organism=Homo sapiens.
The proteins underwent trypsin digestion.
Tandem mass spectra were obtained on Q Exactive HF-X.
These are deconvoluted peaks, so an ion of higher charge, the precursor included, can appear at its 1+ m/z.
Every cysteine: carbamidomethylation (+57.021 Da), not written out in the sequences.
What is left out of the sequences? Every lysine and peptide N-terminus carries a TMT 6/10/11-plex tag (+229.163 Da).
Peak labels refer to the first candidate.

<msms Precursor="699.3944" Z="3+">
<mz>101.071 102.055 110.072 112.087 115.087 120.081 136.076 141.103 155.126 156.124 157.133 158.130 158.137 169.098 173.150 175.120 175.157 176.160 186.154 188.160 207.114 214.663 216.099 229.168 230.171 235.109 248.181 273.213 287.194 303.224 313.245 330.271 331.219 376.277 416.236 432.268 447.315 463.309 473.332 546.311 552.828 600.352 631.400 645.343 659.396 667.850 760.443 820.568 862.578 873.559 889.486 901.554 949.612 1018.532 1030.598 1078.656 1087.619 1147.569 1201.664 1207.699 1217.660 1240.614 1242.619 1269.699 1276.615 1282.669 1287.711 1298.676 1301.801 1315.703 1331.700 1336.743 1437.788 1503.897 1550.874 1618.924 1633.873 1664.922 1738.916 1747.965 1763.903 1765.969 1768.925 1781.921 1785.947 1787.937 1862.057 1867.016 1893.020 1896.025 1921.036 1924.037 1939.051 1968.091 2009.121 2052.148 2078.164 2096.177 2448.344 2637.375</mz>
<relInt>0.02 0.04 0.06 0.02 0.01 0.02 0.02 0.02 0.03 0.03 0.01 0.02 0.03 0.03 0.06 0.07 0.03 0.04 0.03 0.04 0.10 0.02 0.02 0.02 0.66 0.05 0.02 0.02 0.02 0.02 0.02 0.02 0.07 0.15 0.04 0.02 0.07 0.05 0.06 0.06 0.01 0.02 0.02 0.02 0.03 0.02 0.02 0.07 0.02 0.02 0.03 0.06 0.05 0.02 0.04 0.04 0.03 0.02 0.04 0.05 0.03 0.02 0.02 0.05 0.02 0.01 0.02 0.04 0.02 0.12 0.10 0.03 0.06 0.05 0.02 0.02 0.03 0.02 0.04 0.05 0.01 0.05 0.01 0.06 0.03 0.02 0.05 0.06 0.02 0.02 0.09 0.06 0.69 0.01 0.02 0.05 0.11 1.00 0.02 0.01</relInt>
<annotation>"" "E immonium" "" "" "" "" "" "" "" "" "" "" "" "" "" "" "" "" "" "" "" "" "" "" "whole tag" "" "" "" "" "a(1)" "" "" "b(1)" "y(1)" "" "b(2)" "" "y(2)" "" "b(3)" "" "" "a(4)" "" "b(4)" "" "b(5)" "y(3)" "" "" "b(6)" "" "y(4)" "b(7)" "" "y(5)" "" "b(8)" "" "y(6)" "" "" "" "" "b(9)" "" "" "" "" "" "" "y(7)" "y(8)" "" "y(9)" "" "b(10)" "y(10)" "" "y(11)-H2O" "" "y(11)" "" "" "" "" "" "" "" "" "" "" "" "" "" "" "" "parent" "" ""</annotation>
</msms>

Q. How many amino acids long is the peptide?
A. The peptide has 12 residues.

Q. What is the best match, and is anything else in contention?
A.
#1 TTNLTEEEEKSK [99%]

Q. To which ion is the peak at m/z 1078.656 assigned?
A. It is y(5) at m/z 1078.656: the last 5 residues (EEKSK), charge 1+.